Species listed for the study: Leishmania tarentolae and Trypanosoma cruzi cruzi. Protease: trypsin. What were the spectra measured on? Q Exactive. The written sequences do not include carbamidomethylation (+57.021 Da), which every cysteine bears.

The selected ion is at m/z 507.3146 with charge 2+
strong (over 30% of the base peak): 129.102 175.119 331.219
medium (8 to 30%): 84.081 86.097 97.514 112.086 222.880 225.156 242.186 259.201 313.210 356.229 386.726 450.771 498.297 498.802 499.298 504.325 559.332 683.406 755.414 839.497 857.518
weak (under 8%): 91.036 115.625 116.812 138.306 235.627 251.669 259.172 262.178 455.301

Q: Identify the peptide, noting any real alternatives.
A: LKNVLDRR
How sure: firm

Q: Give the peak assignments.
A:
ion	m/z
immonium K-17	84.081
immonium L/I	86.097
immonium R-17	112.086
y1	175.119
b2-17	225.156
b2	242.186
y2-18	313.210
y2	331.219
b3	356.229
y6^2	386.726
y7^2	450.771
b4	455.301
parent-17^2	498.802
y4	559.332
b6	683.406
y6-17	755.414

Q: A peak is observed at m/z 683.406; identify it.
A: Identity of m/z 683.406: b6 - the first 6 residues (LKNVLD), charge 1+.

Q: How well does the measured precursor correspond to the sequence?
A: Using the theoretical m/z of 507.3144, one obtains an error of +0.5 ppm.